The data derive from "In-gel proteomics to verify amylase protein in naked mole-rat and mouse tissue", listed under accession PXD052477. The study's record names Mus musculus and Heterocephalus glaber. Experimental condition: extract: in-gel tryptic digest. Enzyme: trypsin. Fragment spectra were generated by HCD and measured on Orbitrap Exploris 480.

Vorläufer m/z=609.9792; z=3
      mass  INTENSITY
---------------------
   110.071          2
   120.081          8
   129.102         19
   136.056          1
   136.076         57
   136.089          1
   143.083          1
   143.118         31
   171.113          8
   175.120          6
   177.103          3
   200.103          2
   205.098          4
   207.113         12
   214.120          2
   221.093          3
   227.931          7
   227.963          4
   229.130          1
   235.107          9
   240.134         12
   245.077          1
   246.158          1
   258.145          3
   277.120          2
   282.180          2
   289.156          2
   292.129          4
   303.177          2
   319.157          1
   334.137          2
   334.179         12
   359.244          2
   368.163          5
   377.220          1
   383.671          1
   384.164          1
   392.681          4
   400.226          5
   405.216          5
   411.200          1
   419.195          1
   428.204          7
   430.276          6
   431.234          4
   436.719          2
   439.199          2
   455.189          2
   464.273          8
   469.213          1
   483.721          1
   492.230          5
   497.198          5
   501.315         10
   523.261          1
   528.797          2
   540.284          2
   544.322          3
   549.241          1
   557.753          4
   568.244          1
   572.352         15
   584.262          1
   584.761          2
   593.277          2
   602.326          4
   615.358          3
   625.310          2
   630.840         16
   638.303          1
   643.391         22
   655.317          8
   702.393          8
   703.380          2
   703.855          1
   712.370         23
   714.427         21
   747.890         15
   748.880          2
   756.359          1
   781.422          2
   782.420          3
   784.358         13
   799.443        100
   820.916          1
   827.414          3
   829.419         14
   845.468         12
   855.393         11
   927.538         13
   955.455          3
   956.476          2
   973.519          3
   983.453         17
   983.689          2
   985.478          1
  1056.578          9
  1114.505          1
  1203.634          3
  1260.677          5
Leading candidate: RQGPTDEAQMAAAAALAR
Match confidence: secure, 99%
Mods: none | Molecular formula: C74H126N26O26S | Mass error: +5.5 ppm | Share of listed intensity explained: 28% | Cleavages seen: 13 of 17 | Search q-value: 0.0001 | Order taken from the database: R1-T5
Ion assignments: 643.391 (y7), 714.427 (y8), 983.453 (b9), 572.352 (y6), 784.358 (b7), 845.468 (y9), 855.393 (b8), 501.315 (y5), 655.317 (b6), 428.204 (b8 2+), 175.120 (y1), 430.276 (y4), 492.230 (b9 2+), 392.681 (b7 2+), 557.753 (b10 2+), 955.455 (a9), 973.519 (y10), 827.414 (b17 2+), 359.244 (y3), 593.277 (b11 2+), 540.284 (b5), 584.761 (b11-NH3 2+), 214.120 (AAA internal), 1114.505 (b10), 549.241 (b10-NH3 2+), 419.195 (b8-H2O 2+), 383.671 (b7-H2O 2+), 246.158 (y2), 483.721 (b9-NH3 2+), 523.261 (b5-NH3), 584.262 (b11-H2O 2+), 319.157 (b6-H2O 2+), 384.164 (b7-NH3 2+), 229.130 (y2-NH3)
Likely co-fragmented peptide: GIYAYGFEKPSAIQQR [z=3] - 171.113 (b2), 303.177 (y2), 334.179 (b3), 405.216 (b4), 431.234 (y3), 544.322 (y4), 615.358 (y5), 702.393 (y6), 799.443 (y7), 927.538 (y8), 1056.578 (y9), 1260.677 (y11)